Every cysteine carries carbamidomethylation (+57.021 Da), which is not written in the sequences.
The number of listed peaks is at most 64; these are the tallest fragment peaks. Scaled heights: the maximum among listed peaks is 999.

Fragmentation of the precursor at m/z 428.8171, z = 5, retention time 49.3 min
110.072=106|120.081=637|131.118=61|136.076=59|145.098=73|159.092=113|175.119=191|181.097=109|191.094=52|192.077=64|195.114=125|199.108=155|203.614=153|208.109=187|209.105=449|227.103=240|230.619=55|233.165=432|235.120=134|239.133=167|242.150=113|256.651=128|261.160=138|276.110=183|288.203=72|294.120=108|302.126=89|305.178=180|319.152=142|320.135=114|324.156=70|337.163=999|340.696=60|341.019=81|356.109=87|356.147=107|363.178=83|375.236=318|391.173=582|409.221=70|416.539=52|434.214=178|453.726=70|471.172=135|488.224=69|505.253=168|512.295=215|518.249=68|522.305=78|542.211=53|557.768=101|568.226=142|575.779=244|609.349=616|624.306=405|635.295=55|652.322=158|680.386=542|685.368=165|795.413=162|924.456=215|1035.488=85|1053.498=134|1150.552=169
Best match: AHQPAFLQPPEEDAPHSLR
Estimated probability: 0.99
PTMs: none
Calculated monoisotopic mass: 2139.0498 Da
Error: -0.3 ppm
Intensity explained: 78%
Cleavages seen: 16 of 18
Neutral mass: 2139.049 Da
Explained peaks:
* 110.072 = Imm-H
* 120.081 = Imm-F
* 175.119 = y(1)+
* 191.094 = b(2)-H2O+
* 195.114 = internal PP
* 199.108 = internal PE-CO
* 209.105 = b(2)+
* 227.103 = internal PE
* 233.165 = internal FL-CO
* 235.120 = internal PH
* 242.150 = internal LQ
* 256.651 = y(4)++
* 261.160 = internal FL
* 288.203 = y(2)+
* 305.178 = y(5)++
* 319.152 = b(3)-H2O+
* 320.135 = b(3)-NH3+
* 324.156 = internal PPE
* 337.163 = b(3)+
* 340.696 = y(6)++
* 356.147 = internal PEE
* 363.178 = internal HQP
* 375.236 = y(3)+
* 416.539 = y(11)+++
* 434.214 = b(4)+
* 453.726 = y(8)-H2O++
* 471.172 = internal PEED
* 488.224 = b(5)-NH3+
* 505.253 = b(5)+
* 512.295 = y(4)+
* 518.249 = y(9)-H2O++
* 542.211 = internal PEEDA
* 568.226 = internal PPEED
* 575.779 = y(10)++
* 609.349 = y(5)+
* 624.306 = y(11)++
* 635.295 = b(6)-NH3+
* 652.322 = b(6)+
* 680.386 = y(6)+
* 795.413 = y(7)+
* 924.456 = y(8)+
* 1035.488 = y(9)-H2O+
* 1053.498 = y(9)+
* 1150.552 = y(10)+

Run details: organism=Homo sapiens. Peptides were produced with trypsin as the protease. MS2 fragmentation method: HCD.